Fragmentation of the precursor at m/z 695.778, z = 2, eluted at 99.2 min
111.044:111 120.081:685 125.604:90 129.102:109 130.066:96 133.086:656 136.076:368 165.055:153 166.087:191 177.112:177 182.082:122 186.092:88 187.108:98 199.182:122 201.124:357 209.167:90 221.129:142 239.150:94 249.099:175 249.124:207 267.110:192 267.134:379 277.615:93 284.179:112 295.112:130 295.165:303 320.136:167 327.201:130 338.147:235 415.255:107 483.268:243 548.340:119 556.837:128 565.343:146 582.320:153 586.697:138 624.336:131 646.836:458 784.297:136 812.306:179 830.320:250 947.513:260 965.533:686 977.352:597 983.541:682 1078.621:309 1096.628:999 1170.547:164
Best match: EHAMETMM[Oxidation]FTF
Conf.: 98%
Other contenders: none found
PTMs: oxidation on M8; Chemical formula: C60H87N13O19S3; Calculated mass: 1389.5403 Da; From protein: Protein S100-A10 (S100A10, P60903)
Annotated peaks:
- 120.081: immonium F
- 977.352: b8+
- 267.134: y2+
- 830.320: b7+
- 338.147: b3+
- 249.124: y2-H2O+
- 267.110: b2+
- 166.087: y1+
- 812.306: b7-H2O+
- 249.099: b2-H2O+
- 320.136: b3-H2O+

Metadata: The biological material was derived from Homo sapiens. Sample conditions: material: primary tumor tissue (colon); clinical group: colorectal adenocarcinoma; extract: HLA class I peptides (W6/32 immunoprecipitation). Proteolytic digestion was not part of the sample preparation. Data acquired on Orbitrap Ascend.